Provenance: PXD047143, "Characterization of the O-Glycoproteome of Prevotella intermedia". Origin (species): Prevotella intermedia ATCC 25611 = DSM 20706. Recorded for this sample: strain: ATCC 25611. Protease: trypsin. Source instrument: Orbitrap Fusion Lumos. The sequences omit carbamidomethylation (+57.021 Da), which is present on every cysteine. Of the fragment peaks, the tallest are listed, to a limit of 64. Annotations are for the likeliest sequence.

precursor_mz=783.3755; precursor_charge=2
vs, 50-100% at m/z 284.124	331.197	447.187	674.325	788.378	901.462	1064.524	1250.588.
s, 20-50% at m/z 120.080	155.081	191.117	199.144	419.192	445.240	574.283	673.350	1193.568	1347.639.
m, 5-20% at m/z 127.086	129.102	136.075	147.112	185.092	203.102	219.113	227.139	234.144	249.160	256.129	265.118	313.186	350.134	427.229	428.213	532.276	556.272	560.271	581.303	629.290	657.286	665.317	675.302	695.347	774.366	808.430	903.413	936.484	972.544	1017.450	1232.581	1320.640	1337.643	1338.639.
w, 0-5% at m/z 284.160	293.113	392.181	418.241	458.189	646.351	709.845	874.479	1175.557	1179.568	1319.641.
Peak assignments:
| m/z | ion |
|---|---|
| 147.112 | y1 +K |
| 234.144 | y2 +S |
| 331.197 | y3 +P |
| 445.240 | y4 +N |
| 574.283 | y5 +E |
| 673.350 | y6 +V |
| 788.378 | y7 +D |
| 901.462 | y8 +I |
| 1064.524 | y9 +Y |
| 1193.568 | y10 +E |
| 1250.588 | y11 +G |
| 1347.639 | y12 +P |
| 674.325 | y12^2 |
| 709.845 | y13^2 +A |
| 219.113 | b2 +FA |
| 129.102 | y1-H2O |
| 313.186 | y3-H2O |
| 427.229 | y4-H2O |
| 428.213 | y4-NH3 |
| 556.272 | y5-H2O |
| 1175.557 | y10-H2O |
| 1232.581 | y11-H2O |
| 665.317 | y12-H2O^2 |
| 191.117 | a2 |
| 774.366 | prec-H2O^2 |
| 127.086 | int PG-CO |
| 155.081 | int PG |
| 185.092 | int PS |
| 265.118 | int EY-CO |
| 284.124 | int PGE |
| 293.113 | int EY |
| 350.134 | int GEY |
| 392.181 | int YID |
| 447.187 | int PGEY |
| 458.189 | int DVEN |
| 560.271 | int PGEYI |
| 675.302 | int PGEYID |
| 120.080 | Imm-F |
| 136.075 | Imm-Y |
Match: FAPGEYIDVENPSK
ID confidence: 0.99
Alternatives: none close
PTMs: none | Chemical formula: C71H104N16O24 | Intensity explained: 82% | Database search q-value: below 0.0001 | Measured neutral mass: 1564.736 Da